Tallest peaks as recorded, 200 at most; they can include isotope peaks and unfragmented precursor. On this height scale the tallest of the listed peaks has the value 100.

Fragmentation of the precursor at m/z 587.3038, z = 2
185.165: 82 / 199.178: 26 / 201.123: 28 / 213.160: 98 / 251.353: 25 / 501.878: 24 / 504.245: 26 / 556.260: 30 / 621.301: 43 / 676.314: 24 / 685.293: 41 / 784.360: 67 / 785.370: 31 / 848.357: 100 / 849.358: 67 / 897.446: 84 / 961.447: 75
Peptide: VLIYEYM[Oxidation]AR
Certainty: near certain
Mods: oxidation on M7
Chemical formula: C54H84N12O15S
Theoretical neutral mass: 1172.5900 Da
Error: +2.6 ppm
Matched intensity: 82%
Bond coverage: 4 of 8
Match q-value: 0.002
Peak labels: {"848.36": "y6", "213.16": "b2", "897.45": "y7-CH4SO", "185.17": "a2", "961.45": "y7", "784.36": "y6-CH4SO", "849.36": "y6+i", "621.30": "y5-CH4SO", "685.29": "y5", "785.37": "y6-CH4SO+i", "556.26": "y4"}

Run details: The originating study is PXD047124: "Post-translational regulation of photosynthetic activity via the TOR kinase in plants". Source organism: Nicotiana benthamiana. Conditions of this sample: material: leaf; treatment: biotin labelling; extract: streptavidin enrichment of biotinylated proteins. Enzymatic digestion was performed using trypsin. How were the spectra acquired? On Q Exactive, using HCD.